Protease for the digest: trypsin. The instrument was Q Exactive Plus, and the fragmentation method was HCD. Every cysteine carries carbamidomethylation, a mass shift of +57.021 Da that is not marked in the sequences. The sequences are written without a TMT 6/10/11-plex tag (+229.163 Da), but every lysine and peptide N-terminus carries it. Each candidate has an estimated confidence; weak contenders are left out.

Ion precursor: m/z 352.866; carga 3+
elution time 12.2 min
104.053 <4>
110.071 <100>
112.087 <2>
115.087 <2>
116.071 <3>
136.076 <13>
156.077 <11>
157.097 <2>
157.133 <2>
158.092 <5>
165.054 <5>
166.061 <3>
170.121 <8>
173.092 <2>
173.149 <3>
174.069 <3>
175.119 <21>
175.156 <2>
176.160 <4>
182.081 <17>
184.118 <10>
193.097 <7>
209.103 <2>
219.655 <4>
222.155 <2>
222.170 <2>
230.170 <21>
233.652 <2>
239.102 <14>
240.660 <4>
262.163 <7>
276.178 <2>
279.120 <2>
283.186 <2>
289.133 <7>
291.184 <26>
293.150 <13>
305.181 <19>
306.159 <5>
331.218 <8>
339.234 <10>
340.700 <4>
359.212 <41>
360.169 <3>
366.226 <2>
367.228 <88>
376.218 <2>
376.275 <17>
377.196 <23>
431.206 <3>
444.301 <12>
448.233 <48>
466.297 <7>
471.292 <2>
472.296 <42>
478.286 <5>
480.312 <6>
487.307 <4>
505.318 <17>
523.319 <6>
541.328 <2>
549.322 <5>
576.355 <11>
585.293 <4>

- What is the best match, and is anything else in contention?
  EIHAAMR
Estimated probability: 0.99
Also possible: none close

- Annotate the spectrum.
  104.053 (immonium M), 110.071 (immonium H), 112.087 (immonium R-17), 158.092 (y1-17), 175.119 (y1), 209.103 (internal-HA), 230.170 (intact tag), 289.133 (y2-17), 293.150 (y5^2+), 305.181 (b3^2+), 306.159 (y2), 331.218 (a1), 340.700 (b4^2+), 359.212 (b1), 360.169 (y3-17), 376.218 (b5^2+), 377.196 (y3), 431.206 (y4-17), 444.301 (a2), 448.233 (y4), 472.296 (b2), 585.293 (y5)

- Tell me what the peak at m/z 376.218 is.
  That peak, m/z 376.218, is b5^2+: the first 5 residues (EIHAA), charge 2+.